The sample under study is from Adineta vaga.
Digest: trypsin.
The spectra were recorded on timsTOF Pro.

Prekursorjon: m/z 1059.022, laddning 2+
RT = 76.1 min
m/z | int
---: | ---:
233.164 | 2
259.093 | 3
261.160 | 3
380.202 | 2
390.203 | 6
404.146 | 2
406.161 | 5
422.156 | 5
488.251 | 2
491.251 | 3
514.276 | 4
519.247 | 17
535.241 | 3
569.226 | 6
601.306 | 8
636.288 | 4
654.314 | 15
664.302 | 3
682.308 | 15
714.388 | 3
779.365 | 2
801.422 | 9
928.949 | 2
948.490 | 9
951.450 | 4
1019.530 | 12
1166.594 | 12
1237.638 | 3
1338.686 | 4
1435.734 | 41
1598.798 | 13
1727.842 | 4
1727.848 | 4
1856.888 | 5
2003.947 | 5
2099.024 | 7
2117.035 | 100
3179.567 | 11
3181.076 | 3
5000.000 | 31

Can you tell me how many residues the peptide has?
It contains 18 residues.

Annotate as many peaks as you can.
a2 233.164, int(EE) 259.093, b2 261.160, b3 390.203, int(EEY-H2O) 404.146, int(FEE) 406.161, int(EEY) 422.156, int(PTAFA) 488.251, a4 491.251, y4 514.276, b4 519.247, int(FEEY) 569.226, y5 601.306, a5 654.314, b5-H2O 664.302, b5 682.308, y6 714.388, b6 779.365, y7 801.422, y16^2 928.949, y8 948.490, b8 951.450, y9 1019.530, y10 1166.594, y11 1237.638, y12 1338.686, y13 1435.734, y14 1598.798, y15 1727.842, y16 1856.888, y17 2003.947, precursor 2117.035

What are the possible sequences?
LFEEYPTAFAFSISHTTR
Confidence in the match: 0.99

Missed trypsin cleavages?
There are none.

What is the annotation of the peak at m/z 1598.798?
The m/z 1598.798 peak is y14, meaning the last 14 residues (YPTAFAFSISHTTR), charge 1+.

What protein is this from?
guanylate kinase (XAT740_LOCUS10087, A0A814CEQ1, Adineta ricciae), residues 29 to 46 (shared; other genes: 3).